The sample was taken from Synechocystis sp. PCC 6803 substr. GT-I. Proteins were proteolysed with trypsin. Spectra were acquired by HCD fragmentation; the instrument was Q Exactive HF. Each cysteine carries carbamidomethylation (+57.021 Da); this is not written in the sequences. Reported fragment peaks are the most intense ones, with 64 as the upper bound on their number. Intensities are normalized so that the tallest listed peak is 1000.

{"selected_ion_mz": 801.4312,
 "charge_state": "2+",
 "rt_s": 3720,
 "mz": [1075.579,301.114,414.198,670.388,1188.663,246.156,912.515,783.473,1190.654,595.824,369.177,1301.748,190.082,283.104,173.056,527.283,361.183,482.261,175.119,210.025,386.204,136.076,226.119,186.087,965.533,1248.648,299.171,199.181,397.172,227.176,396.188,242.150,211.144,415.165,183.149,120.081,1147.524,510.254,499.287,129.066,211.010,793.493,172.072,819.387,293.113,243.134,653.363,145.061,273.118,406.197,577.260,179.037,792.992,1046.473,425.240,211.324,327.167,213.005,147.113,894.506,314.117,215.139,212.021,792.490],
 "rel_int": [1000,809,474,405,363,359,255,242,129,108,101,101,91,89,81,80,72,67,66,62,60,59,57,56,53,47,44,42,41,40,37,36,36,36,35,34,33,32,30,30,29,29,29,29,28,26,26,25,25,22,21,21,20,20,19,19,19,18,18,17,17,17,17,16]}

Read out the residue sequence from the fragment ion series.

The precursor ion (m/z 801.4312, charge 2+) has a neutral mass of 1600.848 Da.

The y ions, taken from the C-terminus, build up from water plus a proton (19.018):
y1 175.119: +156.101 = R
y2 246.156: +71.037 = A
y3 361.183: +115.027 = a gap consistent with D
y(n) 670.388: +309.205 = an unread stretch
y(n) 783.473: +113.085 = L/I
y(n) 912.515: +129.042 = E
y(n) 1075.579: +163.064 = Y
y(n) 1188.663: +113.084 = L/I
y(n) 1301.748: +113.085 = L/I
The gap from the last y ion to the whole peptide (MH+) is 300.11, which corresponds to a gap that may be H + Y, or N + W (this step gives no order)

b series, N-terminal residue first, counted from a proton (1.007):
b2 173.056: +172.049 = a gap that may be D + G (this step gives no order)
b3 301.114: +128.058 = Q
b4 414.198: +113.084 = L/I
b5 527.283: +113.085 = L/I
b7 819.387: +292.104 = a gap that may be E + Y (this step gives no order)

Partial sequence: [172.049 Da]QLLYEL[309.205 Da][115.027 Da]AR. I and L are not distinguished.

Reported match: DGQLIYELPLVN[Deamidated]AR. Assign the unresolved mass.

172.049 = DG (calculated 172.048)
309.205 = PLV (calculated 309.205)
115.027 = N[Deamidated] (calculated 115.027)
The peptide's calculated mass is 1600.846 Da.

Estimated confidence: confident
Peaks accounted for:
- 1075.579: y9
- 301.114: b3
- 414.198: b4
- 670.388: y6
- 1188.663: y10
- 246.156: y2
- 912.515: y8
- 783.473: y7
- 1301.748: y11
- 283.104: b3-H2O
- 173.056: b2
- 527.283: b5
- 361.183: y3
- 175.119: y1
- 386.204: a4
- 136.076: Y immonium
- 186.087: internal GQ
- 299.171: internal GQL
- 199.181: internal LI-CO
- 397.172: b4-NH3
- 227.176: internal LI
- 396.188: b4-H2O
- 242.150: internal QL
- 211.144: internal LP
- 183.149: internal LP-CO
- 510.254: b5-NH3
- 499.287: a5
- 819.387: b7
- 293.113: internal YE
- 243.134: internal EL
- 653.363: y6-NH3
- 145.061: a2
- 273.118: a3
- 406.197: internal IYE
- 425.240: internal PLVN[Deamidated]
- 894.506: y8-H2O
- 215.139: internal EL-CO